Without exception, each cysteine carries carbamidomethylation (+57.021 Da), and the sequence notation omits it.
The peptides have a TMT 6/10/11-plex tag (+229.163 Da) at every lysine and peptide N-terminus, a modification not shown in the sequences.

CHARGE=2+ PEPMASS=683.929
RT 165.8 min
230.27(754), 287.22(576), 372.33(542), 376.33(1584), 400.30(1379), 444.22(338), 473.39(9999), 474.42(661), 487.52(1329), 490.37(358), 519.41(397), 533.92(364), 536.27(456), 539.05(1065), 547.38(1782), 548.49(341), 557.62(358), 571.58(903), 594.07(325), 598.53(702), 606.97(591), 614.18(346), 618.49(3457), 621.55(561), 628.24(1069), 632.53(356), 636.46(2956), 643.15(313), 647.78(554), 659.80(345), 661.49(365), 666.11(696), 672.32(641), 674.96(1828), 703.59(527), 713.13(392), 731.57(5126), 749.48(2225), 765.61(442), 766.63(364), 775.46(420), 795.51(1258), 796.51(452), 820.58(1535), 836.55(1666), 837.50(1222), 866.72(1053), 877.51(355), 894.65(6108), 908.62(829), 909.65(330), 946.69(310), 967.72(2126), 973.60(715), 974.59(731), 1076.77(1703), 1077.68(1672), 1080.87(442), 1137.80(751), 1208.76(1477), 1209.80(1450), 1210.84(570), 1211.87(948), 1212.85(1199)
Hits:
1. GLFALYPK: high
Calculated monoisotopic mass: 1365.8426 Da
Explained intensity: 58%
Backbone bonds with an ion: 7 of 7
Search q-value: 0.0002
Precursor neutral mass: 1365.843 Da
Order not shown by the fragments: none
Interpreted peaks: y1 376.33; y2 473.39; y3 636.46; y4 749.48; y5 820.58; y6 967.72; y7 1080.87; b1 287.22; b2 400.30; b3 547.38; b5 731.57; b6 894.65; b7-H2O 973.60; a2 372.33; a3 519.41; a5 703.59; b4 or y3-H2O 618.49; precursor-H2O++ 674.96; y2 isotope 474.42; b3 isotope 548.49

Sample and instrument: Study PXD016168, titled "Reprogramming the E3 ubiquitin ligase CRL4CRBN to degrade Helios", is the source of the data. The sample derives from Homo sapiens. Recorded for this sample: run type: fraction series; strain: Jurkat; material: cells; health: T-cell acute lymphoblastic leukemia cell line; time: 4 hours; tmt channels: vehicle (DMSO) x3, ALV1 1 µM, ALV2 1 µM; fraction: 18. The peptides come from proteins digested with trypsin. Tandem mass spectra were obtained on Orbitrap Fusion Lumos by means of CID fragmentation. Fragments were measured at unit resolution, so match them within 0.5 m/z.